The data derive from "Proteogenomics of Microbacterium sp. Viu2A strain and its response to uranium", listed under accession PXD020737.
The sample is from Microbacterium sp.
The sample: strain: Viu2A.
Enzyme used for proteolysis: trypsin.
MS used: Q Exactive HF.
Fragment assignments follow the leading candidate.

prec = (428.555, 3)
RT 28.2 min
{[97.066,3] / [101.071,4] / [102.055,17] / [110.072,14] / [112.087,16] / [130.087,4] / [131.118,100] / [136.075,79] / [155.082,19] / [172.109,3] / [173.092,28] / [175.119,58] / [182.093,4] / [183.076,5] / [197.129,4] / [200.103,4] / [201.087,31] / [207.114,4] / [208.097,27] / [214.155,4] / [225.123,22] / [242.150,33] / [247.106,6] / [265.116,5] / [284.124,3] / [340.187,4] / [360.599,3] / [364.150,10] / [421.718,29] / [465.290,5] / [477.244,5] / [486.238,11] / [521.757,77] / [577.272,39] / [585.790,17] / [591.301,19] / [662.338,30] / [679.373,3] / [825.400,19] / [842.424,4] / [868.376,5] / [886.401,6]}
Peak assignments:
175.119 → y1
679.373 → y5
340.187 → y5 2+
842.424 → y6
421.718 → y6 2+
486.238 → y7 2+
521.757 → y8 2+
585.790 → y9 2+
242.150 → b2
591.301 → y4-NH3
662.338 → y5-NH3
825.400 → y6-NH3
577.272 → y9-NH3 2+
225.123 → b2-NH3
214.155 → a2
172.109 → internal-QA-CO
173.092 → internal-AE-CO
183.076 → internal-AE-H2O
200.103 → internal-QA
201.087 → internal-AE
364.150 → internal-AEY
101.071 → imm(Q)
102.055 → imm(E)
112.087 → imm(R-NH3)
136.075 → imm(Y)
Assignment: LQAEYANYRR (confident)
Molecular formula: C56H86N18O17
Calculated mass: 1282.6418 Da
Explained intensity: 72%
Backbone bonds with an ion: 6 of 9
Stretches of unproven order: A6-R9